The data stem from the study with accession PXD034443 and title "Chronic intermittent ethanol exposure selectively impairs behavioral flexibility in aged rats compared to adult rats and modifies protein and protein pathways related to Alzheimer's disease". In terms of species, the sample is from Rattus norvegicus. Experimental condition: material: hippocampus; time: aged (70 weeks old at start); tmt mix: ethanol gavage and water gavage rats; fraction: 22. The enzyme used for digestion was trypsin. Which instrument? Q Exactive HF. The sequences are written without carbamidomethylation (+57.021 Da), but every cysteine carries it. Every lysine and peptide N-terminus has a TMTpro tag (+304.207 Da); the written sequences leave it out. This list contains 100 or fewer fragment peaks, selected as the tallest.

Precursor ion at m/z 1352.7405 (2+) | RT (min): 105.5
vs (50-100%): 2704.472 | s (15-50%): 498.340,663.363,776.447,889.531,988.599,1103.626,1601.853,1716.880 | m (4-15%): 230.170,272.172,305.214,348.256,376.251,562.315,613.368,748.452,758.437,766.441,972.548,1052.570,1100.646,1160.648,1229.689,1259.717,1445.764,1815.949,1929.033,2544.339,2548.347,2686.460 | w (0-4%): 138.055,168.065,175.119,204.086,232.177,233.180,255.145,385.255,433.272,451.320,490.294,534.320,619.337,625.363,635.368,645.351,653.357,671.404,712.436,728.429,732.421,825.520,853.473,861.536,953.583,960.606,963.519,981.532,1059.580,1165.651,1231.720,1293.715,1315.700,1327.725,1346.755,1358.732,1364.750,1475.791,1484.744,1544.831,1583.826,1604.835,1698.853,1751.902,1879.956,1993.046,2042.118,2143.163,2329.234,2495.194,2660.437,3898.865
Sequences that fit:
  AGETILVDGVSEEFQLVDLLPR, 0.99
Modifications: only the fixed ones
Precursor error: +0.3 ppm
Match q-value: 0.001
From protein: Tenascin-R (Tnr, Q05546)
Location: 991-1012
Protein's organism: Rattus norvegicus
Residues the ladder does not order: none
Annotated peaks:
- y1, 175.119
- y2, 272.172
- y3, 385.255
- y4, 498.340
- y5, 613.368
- y6, 712.436
- y7, 825.520
- y8, 953.583
- y9, 1100.646
- y10, 1229.689
- y11, 1358.732
- y12, 1445.764
- y13, 1544.831
- y14, 1601.853
- y15, 1716.880
- y16, 1815.949
- y17, 1929.033
- y18, 2042.118
- y19, 2143.163
- y21, 2329.234
- b1, 376.251
- b2, 433.272
- b3, 562.315
- b4, 663.363
- b5, 776.447
- b6, 889.531
- b7, 988.599
- b8, 1103.626
- b9, 1160.648
- b10, 1259.717
- b11, 1346.755
- b12, 1475.791
- b13, 1604.835
- b14, 1751.902
- b15, 1879.956
- b16, 1993.046
- y2-NH3, 255.145
- b4-H2O, 645.351
- b5-H2O, 758.437
- a1, 348.256
- a3, 534.320
- a4, 635.368
- a5, 748.452
- a6, 861.536
- a7, 960.606
- a10, 1231.720
- prec, 2704.472
- whole tag, 305.214